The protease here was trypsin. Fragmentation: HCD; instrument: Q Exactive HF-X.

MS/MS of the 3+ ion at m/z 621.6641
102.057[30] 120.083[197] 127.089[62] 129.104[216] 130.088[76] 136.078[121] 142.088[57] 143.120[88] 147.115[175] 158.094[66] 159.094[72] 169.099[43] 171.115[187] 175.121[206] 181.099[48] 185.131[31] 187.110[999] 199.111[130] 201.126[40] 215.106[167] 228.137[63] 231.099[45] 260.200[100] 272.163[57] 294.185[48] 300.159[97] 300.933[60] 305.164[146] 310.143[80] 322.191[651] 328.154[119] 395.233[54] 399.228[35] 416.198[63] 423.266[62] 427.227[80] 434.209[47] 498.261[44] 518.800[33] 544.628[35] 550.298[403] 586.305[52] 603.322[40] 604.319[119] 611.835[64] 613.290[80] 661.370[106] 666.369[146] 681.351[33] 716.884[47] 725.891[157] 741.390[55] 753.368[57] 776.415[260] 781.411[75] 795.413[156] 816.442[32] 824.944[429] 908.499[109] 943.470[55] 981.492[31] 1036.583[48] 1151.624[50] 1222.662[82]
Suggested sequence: DVPTEVADKIEGWYLK [secure, 99%]
Modified residues: none | Formula: C86H131N19O27 | Precursor error: +13.0 ppm | Explained intensity: 67% | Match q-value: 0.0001 | Taxon: Carnobacterium maltaromaticum | Observed mass: 1861.970 Da
Peaks accounted for:
147.115 → y1 +K
260.200 → y2 +L
423.266 → y3 +Y
666.369 → y5 +GW
795.413 → y6 +E
908.499 → y7 +I
518.800 → y8(2+) +K
1151.624 → y9 +D
1222.662 → y10 +A
611.835 → y10(2+)
661.370 → y11(2+) +V
725.891 → y12(2+) +E
776.415 → y13(2+) +T
824.944 → y14(2+) +P
550.298 → y14(3+)
215.106 → b2 +DV
129.104 → y1-18
130.088 → y1-17
603.322 → y10-17(2+)
716.884 → y12-18(2+)
187.110 → a2
143.120 → internal VA-28
171.115 → internal VA
181.099 → internal PT-18
199.111 → internal PT
231.099 → internal TE
300.159 → internal EVA
310.143 → internal PTE-18
328.154 → internal PTE
427.227 → internal VPTE
498.261 → internal PTEVA
613.290 → internal PTEVAD
102.057 → imm E
136.078 → imm Y
159.094 → imm W